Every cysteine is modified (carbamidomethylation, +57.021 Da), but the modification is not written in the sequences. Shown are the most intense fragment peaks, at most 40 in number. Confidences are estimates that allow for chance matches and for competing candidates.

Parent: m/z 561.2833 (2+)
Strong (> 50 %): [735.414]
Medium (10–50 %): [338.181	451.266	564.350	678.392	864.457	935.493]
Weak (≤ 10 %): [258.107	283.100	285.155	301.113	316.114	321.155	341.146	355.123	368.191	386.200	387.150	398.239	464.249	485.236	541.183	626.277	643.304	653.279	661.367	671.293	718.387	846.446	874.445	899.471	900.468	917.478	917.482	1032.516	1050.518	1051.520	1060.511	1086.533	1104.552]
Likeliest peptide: ADAEGNLIYR
Reliability: very strong, 99%
Modified residues: none; Elemental formula: C48H76N14O17; Backbone bonds with an ion: 8 of 9; From protein: Succinyl-CoA:3-ketoacid-coenzyme A transferase subunit A (CCNA_00206, A0A0H3C5D7); Precursor neutral mass: 1120.552 Da; Order not fixed by the main ion series: Y9-R10
Ions assigned: y6 (735.414), y7 (864.457), y8 (935.493), y3 (451.266), y2 (338.181), y4 (564.350), y5 (678.392), y7-H2O (846.446), b3 (258.107), y6-NH3 (718.387), b4 (387.150), y9 (1050.518), b7 (671.293), y8-H2O (917.482), internal DAE (316.114), y2-NH3 (321.155), a7 (643.304), internal GNL (285.155), y5-NH3 (661.367), b6-NH3 (541.183), internal EGN (301.113), internal GNLI (398.239), y9-H2O (1032.516)

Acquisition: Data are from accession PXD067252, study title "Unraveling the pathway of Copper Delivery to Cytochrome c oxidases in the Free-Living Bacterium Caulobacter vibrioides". The sample was taken from Caulobacter vibrioides NA1000. Conditions of this sample: strain: NA1000; material: whole cells. For digestion, trypsin was used. The experiment used timsTOF Pro as its mass spectrometer.